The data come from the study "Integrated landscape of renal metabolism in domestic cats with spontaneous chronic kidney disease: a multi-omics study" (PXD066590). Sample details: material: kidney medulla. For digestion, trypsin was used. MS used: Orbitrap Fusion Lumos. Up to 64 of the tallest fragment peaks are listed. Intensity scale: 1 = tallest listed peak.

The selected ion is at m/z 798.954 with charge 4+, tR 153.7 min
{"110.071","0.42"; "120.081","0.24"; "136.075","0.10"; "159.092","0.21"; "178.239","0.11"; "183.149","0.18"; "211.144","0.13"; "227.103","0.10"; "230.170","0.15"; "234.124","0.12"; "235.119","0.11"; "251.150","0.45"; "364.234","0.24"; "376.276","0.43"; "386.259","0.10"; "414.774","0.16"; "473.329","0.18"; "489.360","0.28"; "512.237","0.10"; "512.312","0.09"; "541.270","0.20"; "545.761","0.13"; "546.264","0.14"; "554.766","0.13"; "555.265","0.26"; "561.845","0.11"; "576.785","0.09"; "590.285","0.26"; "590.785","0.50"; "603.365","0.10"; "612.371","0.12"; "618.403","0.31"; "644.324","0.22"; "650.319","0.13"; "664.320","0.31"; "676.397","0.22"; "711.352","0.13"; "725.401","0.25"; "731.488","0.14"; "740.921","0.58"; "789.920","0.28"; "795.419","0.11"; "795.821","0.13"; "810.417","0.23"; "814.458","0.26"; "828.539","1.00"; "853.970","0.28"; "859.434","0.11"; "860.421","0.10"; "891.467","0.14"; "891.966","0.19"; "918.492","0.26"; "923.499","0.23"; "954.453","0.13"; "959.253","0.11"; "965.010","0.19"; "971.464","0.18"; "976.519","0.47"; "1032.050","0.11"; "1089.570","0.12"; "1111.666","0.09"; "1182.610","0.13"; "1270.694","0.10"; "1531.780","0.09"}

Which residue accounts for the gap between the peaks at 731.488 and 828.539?
Observed difference: 97.051. Matching residue: proline (P). Residue mass: 97.053.

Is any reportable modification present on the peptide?
Yes, this peptide has a TMT 6/10/11-plex tag on K27.

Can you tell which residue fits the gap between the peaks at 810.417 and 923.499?
Gap 113.082: leucine or isoleucine (L/I), residue mass 113.084.

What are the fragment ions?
{"H immonium": 110.071, "intact tag": 230.170, "b2": 251.150, "b3": 364.234, "y1": 376.276, "y5^2": 414.774, "y2": 489.360, "internal-PGLED": 512.237, "y3": 618.403, "b6": 711.352, "y4": 731.488, "b7": 810.417, "y5": 828.539, "b16^2": 891.467, "b16^2 13C": 891.966, "b8": 923.499, "b18^2": 976.519, "y8-NH3": 1111.666, "b11": 1270.694}

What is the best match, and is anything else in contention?
1. LHITDMVLPHLPGLEDLGIQATPLELK[+229.1629] (confident)

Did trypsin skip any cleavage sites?
Zero.

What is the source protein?
NADH dehydrogenase [ubiquinone] 1 alpha subcomplex subunit 9, mitochondrial (NDUFA9, A0ABI7ZGA4), residues 328 to 354.

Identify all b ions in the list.
b2, b3, b6, b7, b8, b11, b16 and b18.

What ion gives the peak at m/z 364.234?
m/z 364.234 corresponds to b3, i.e. the first 3 residues (LHI), charge 1+.